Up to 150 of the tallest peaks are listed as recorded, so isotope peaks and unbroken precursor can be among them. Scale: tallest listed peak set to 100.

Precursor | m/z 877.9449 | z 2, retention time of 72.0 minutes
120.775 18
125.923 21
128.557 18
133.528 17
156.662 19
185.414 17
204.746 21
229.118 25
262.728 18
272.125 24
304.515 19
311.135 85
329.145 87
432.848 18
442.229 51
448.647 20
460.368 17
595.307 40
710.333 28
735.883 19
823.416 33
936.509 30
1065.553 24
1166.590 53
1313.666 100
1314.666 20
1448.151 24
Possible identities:
1. [Acetyl]-AGTGIFTEILDGEVYK (confidence 99%)
Formula: C80H123N17O27 | Theoretical neutral mass: 1753.8774 Da | Order taken from the database: A1-T3, G12-K16
Fragment matches: 595.307 = y5 | 710.333 = y6 | 823.416 = y7 | 936.509 = y8 | 1065.553 = y9 | 1166.590 = y10 | 1313.666 = y11 | 272.125 = b3 | 329.145 = b4 | 442.229 = b5 | 311.135 = b4-18 | 229.118 = internal LD | 1314.666 = y11 iso1

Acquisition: The sample: organism: Brassica napus; material: rapeseed protein isolate; extract: alkaline extraction, acid precipitation, soluble at pH 7.2, ultrafiltration 3 kDa. Proteins were digested with trypsin. The measurements used Orbitrap Exploris 480 as the mass spectrometer and HCD for fragmentation.